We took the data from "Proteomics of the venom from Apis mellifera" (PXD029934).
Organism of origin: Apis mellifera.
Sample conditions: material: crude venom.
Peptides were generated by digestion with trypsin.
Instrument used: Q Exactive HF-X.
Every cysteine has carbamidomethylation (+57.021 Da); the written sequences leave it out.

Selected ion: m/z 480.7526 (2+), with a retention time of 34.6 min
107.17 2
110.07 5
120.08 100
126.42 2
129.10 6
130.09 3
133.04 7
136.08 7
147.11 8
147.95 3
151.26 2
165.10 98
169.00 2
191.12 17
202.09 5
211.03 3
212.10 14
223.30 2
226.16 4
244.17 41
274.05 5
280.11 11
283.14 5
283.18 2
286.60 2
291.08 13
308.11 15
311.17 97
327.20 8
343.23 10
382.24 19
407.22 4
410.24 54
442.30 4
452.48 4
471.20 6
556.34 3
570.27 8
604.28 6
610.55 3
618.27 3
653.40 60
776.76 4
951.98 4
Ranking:
#1 FCPNVVPK | 0.99
Molecular formula: C44H69N11O11S
Calculated mass: 959.4899 Da
Share of listed intensity explained: 65%
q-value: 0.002
Protein: Allergen Api m 6.03 / Api m 6.04 (P83563)
Residues: 53-60
Precursor neutral mass: 959.491 Da
Stretches of unproven order: none
Identified fragments: 147.11 = y1 | 244.17 = y2 | 343.23 = y3 | 442.30 = y4 | 556.34 = y5 | 653.40 = y6 | 327.20 = y6^2 | 407.22 = y7^2 | 308.11 = b2 | 618.27 = b5 | 129.10 = y1-H2O | 130.09 = y1-NH3 | 226.16 = y2-H2O | 280.11 = a2 | 311.17 = internal-PNV | 410.24 = internal-PNVV | 471.20 = internal-CPNV | 120.08 = F immonium | 133.04 = C(cam) immonium